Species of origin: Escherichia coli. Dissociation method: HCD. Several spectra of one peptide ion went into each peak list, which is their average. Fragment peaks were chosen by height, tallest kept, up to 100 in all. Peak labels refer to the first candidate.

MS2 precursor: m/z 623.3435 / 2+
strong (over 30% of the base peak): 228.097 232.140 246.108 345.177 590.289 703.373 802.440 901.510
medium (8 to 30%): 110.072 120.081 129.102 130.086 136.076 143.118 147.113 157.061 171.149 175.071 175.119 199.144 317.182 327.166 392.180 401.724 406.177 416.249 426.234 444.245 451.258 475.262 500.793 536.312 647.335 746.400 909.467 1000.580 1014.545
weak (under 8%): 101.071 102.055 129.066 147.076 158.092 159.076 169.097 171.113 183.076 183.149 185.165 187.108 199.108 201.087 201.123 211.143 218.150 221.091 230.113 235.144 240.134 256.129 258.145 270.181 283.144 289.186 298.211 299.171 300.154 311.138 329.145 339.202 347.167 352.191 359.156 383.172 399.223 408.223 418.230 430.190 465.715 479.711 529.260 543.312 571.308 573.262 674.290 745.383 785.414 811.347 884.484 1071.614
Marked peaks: y1 +R 175.12, y2 +G 232.14, y3 +D 347.17, y4 +K 475.26, y5 +D 590.29, y6 +L 703.37, y6(2+) 352.19, y7 +V 802.44, y7(2+) 401.72, y8 +V 901.51, y8(2+) 451.26, y9 +V 1000.58, y9(2+) 500.79, y10 +A 1071.61, y10(2+) 536.31, b2 +SS 175.07, b3 +A 246.11, b4 +V 345.18, b5 +V 444.25, b6 +V 543.31, b10 1014.55, y1-NH3 158.09, y5-NH3 573.26, y7-NH3 785.41, y8-NH3 884.48, y11-NH3(2+) 571.31, b2-H2O 157.06, b3-H2O 228.10, b4-H2O 327.17, b5-H2O 426.23, a2 147.08, a4 317.18, a5 416.25, AV-CO internal 143.12, SA internal 159.08, AV internal 171.11, VV-CO internal 171.15, VV internal 199.14, SAV-H2O internal 240.13, SAV internal 258.15, AVV internal 270.18, VVV internal 298.21, DKD internal 359.16
Top candidate: SSAVVVLDKDGR
ID confidence: 0.99
Modifications: none
Calculated mass: 1244.6725 Da
Intensity explained: 75%
Source protein: Uncharacterized protein YtfJ (ytfJ, P39187)
Residues: 147-158
Order not shown by the fragments: none